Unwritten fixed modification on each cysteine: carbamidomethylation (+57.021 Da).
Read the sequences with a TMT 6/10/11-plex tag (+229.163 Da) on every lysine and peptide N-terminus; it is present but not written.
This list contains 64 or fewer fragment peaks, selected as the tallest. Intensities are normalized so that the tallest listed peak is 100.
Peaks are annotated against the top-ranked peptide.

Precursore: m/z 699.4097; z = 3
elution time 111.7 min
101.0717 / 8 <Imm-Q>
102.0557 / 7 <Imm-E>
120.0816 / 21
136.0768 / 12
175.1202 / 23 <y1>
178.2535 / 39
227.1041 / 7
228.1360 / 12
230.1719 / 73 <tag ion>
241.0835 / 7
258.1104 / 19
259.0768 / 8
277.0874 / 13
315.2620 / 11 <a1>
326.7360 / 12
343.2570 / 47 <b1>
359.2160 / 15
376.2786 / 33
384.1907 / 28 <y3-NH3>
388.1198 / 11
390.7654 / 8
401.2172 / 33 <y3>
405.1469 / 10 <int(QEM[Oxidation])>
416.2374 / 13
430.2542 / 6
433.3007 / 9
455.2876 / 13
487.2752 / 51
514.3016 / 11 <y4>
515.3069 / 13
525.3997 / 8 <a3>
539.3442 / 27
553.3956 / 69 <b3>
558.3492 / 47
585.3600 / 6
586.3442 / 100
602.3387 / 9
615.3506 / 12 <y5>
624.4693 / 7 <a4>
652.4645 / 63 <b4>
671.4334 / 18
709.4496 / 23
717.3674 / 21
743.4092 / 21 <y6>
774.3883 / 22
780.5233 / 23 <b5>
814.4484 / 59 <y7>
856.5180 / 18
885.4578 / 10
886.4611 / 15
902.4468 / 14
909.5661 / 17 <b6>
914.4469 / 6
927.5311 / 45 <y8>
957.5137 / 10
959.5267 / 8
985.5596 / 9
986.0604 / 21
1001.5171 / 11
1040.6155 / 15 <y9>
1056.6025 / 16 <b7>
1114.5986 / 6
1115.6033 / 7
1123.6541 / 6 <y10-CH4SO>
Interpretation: IPIVQEM[Oxidation]ILAQTLPER
How sure: near certain
Mods: oxidation on M7 | Elemental formula: C91[13C]4H163N22[15N]O27S | Error: +7.6 ppm | Explained intensity: 46% | Bond coverage: 13 of 15 | Observed mass: 2095.207 Da

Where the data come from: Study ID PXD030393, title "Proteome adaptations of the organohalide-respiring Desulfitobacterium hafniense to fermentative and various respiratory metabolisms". Sample from Desulfitobacterium hafniense DCB-2. The sample: strain: DCB-2; material: cells; extract: OFF-Gel peptide fraction; fraction: 01. Digestion was done with trypsin. Measured on Orbitrap Fusion Lumos (HCD).